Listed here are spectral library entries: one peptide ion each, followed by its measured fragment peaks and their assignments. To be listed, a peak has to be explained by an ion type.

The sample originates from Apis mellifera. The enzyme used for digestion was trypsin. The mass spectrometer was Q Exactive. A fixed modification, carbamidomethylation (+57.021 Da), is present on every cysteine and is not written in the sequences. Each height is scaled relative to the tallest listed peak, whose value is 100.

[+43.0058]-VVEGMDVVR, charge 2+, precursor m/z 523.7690
	115.087|40 a1
	143.082|42 b1
	158.093|4 y1-NH3
	171.149|13 VV-CO internal
	175.119|22 y1
	187.071|3 EG internal
	199.144|6 VV internal
	229.117|9 VE internal
	242.149|13 b2
	257.160|3 y2-NH3
	274.187|6 y2
	286.140|5 VEG internal
	304.097|1 GMD internal
	373.255|27 y3
	403.163|4 GMDV internal
	428.212|1 b4
	433.141|2 EGMD internal
	471.257|2 y4-NH3
	488.282|15 y4
	619.323|9 y5
	659.316|2 y6-NH3
	676.344|95 y6
	787.377|23 y7-H2O
	805.386|100 y7
	904.454|61 y8
Match probability: 0.90

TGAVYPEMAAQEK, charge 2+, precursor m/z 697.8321
	129.102|62 y1-H2O
	130.087|29 y1-NH3
	136.076|36 imm. Y
	147.113|46 y1
	159.077|64 b2
	230.113|81 b3
	258.145|12 y2-H2O
	301.187|51 a4
	329.180|16 b4
	386.202|6 y3-H2O
	387.189|6 y3-NH3
	429.179|5 PEMA internal
	475.250|27 y4
	500.216|5 PEMAA internal
	546.285|8 y5
	628.274|6 PEMAAQ internal
	677.323|21 y6
	688.821|6 p-H2O++
	806.368|8 y7
	885.427|7 y8-H2O
	903.425|100 y8
	1066.495|32 y9
	1102.496|6 b11-NH3
	1248.547|8 b12
Match probability: 0.99